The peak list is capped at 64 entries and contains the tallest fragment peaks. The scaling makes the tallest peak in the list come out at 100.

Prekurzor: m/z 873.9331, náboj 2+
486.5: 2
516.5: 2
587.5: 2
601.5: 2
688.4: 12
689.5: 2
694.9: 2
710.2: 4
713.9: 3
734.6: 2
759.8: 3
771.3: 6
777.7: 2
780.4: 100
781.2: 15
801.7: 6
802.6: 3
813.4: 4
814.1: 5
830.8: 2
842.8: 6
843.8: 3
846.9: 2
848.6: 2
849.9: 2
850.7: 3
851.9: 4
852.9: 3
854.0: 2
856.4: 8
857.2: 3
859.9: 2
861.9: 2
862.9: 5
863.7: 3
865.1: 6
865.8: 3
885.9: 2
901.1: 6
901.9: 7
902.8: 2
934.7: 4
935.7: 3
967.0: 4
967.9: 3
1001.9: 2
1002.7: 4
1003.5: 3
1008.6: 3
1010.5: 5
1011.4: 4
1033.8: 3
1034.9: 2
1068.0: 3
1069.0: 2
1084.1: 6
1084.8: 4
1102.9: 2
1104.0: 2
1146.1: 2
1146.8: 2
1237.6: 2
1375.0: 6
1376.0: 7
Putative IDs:
* STPSPDEVAEFAEVLR | 0.99
Calculated monoisotopic mass: 1745.8472 Da | Precursor error: +2.5 ppm | Share of listed intensity explained: 39% | Order not shown by the fragments: S1-T2, P3-E7, A9-E10, F11-R16
Marked peaks:
y14++: 780.4
a9: 856.4
y8: 934.7
b8: 813.4
y8 iso1: 935.7
y9: 1033.8
y6: 734.6
y9 iso1: 1034.9

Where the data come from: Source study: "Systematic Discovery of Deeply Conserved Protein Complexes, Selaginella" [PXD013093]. The specimen is from Selaginella moellendorffii. Sample details: run type: fraction series; material: green tissue; extract: native protein extract, size exclusion chromatography; fraction: SEC fraction 23. The protein sample was treated with trypsin for digestion. Run on Orbitrap Fusion Lumos. Fragment masses are of low resolution, good to about 0.5 m/z.